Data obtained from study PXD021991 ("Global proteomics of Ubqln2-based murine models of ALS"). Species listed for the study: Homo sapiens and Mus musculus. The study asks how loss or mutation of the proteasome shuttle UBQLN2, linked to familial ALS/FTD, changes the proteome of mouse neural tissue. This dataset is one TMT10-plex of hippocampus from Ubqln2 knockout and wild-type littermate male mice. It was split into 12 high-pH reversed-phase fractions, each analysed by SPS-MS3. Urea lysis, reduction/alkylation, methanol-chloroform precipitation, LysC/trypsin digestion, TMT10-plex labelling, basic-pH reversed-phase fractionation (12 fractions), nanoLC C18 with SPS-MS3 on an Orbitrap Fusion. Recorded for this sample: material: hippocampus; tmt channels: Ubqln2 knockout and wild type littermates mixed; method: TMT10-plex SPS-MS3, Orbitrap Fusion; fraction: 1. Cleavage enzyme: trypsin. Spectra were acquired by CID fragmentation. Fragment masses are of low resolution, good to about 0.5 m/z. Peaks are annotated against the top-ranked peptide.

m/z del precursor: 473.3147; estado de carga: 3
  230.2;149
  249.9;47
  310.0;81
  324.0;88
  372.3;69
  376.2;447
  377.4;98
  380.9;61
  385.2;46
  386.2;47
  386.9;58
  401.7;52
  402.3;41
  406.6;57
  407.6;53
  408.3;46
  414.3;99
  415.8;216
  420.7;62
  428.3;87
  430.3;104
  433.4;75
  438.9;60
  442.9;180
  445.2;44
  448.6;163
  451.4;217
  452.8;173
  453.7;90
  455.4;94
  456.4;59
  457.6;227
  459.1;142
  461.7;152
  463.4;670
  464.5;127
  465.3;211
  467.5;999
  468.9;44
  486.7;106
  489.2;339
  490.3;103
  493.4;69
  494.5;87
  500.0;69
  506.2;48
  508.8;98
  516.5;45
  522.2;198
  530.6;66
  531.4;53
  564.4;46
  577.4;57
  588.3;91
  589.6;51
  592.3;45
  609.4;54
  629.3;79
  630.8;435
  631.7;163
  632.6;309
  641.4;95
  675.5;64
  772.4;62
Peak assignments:
y1 +K(tmt) 376.2
y2 +I 489.2
y3 +V 588.3
y4 +S 675.5
y5 +P 772.4
y5(2+) 386.9
b1 +(tmt)-R 386.2
b3(2+) +IF 324.0
b4(2+) +P 372.3
b5(2+) +S 415.8
b6(2+) +V 465.3
b7(2+) +I 522.2
p-H2O(3+) 467.5
y2 13C 490.3
Match: (tmt)-RIFPSVIK(tmt)
ID confidence: 99%
Modifications: a TMT 6/10/11-plex tag on the N-terminus and a TMT 6/10/11-plex tag on K8; Formula: C62[13C]8H118N14[15N]2O14; Mass error: +0.0 ppm; Cleavages seen: 6 of 7; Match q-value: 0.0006; Protein match: E3 ubiquitin-protein ligase UBR1 (Ubr1, O70481); Residues: 192-199